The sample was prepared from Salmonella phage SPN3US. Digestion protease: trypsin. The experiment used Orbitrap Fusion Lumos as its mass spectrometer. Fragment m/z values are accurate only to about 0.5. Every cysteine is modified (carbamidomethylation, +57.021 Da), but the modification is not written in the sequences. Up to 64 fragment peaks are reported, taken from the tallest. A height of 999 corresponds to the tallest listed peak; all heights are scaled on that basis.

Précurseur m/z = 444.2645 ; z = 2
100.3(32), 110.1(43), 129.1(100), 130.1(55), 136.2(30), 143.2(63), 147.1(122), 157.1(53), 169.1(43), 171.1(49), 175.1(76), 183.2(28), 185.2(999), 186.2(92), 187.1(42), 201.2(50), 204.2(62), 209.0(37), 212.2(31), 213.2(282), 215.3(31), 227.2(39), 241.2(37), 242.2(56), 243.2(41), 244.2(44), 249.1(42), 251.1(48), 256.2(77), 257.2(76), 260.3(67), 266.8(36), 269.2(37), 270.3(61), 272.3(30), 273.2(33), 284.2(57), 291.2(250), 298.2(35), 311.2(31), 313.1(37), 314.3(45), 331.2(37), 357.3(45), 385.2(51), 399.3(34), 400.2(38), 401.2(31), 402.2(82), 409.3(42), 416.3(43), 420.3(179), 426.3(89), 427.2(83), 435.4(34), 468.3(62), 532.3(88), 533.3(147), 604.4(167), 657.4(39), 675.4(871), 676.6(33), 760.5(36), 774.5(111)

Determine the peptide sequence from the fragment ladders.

Neutral precursor mass: 886.514 Da, from m/z 444.2645 at charge 2+.

y ions in order from the C-terminus, measured from water plus a proton (19.018):
y1 147.1: +128.1 = K/Q
y2 204.2: +57.1 = G
y3 291.2: +87.0 = S
y4 420.3: +129.1 = E
y5 533.3: +113.0 = L/I
y6 604.4: +71.1 = A
y7 675.4: +71.0 = A
y8 774.5: +99.1 = V
The whole peptide (MH+) lies 113.0 above the last y ion, matching L/I

The b ladder begins at 1.007 (a proton) and is read from the N-terminus:
b2 213.2: +212.2 = a gap consistent with D + P, or L/I + V
b3 284.2: +71.0 = A
b5 468.3: +184.1 = a gap consistent with A + L/I, or P + S

The peptide comes out as LVAAIESGK, calculated mass 886.512 Da. The mass differences alone cannot distinguish L from I or K from Q.

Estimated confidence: confident
Interpreted peaks:
| m/z | ion |
|---|---|
| 129.1 | y(1)-18 |
| 147.1 | y(1) |
| 185.2 | a(2) |
| 204.2 | y(2) |
| 213.2 | b(2) |
| 256.2 | a(3) |
| 273.2 | y(3)-18 |
| 284.2 | b(3) |
| 291.2 | y(3) |
| 402.2 | y(4)-18 |
| 420.3 | y(4) |
| 468.3 | b(5) |
| 533.3 | y(5) |
| 604.4 | y(6) |
| 657.4 | y(7)-18 |
| 675.4 | y(7) |
| 676.6 | y(7) M+1 |
| 774.5 | y(8) |